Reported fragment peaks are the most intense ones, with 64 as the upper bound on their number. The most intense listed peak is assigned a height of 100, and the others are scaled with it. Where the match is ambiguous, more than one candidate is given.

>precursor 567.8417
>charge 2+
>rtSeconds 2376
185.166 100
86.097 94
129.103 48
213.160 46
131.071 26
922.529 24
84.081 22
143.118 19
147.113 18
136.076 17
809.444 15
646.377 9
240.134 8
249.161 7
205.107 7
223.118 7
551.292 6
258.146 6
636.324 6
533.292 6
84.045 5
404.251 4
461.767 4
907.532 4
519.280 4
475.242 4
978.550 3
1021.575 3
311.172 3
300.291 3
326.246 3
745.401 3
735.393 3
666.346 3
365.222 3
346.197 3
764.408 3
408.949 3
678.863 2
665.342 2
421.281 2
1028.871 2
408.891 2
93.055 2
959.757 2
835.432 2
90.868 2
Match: LVLYLEKEK
P(correct): 0.99
Modified residues: none
Molecular formula: C54H91N11O15
Theoretical neutral mass: 1133.6696 Da
Mass error: -0.7 ppm
Matched intensity: 74%
Bonds covered: 6 of 8
Neutral mass: 1133.669 Da
Order taken from the database: L1-V2, K7-E8
Marked peaks:
m/z 185.166: a2
m/z 86.097: immonium L/I
m/z 129.103: y1-H2O
m/z 213.160: b2
m/z 922.529: y7
m/z 84.081: immonium K-NH3
m/z 147.113: y1
m/z 136.076: immonium Y
m/z 809.444: y6
m/z 646.377: y5
m/z 258.146: y2-H2O
m/z 533.292: y4
m/z 84.045: immonium E-H2O
m/z 404.251: y3
m/z 461.767: y7^2
m/z 519.280: int(LYLE)
m/z 326.246: b3

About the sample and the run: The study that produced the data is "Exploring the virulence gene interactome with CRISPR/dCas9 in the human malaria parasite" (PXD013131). Biological source: Plasmodium falciparum 3D7. Conditions of this sample: strain: 3D7. The peptides result from digestion with trypsin. Instrument used: Q Exactive HF-X. Fragmentation used: HCD.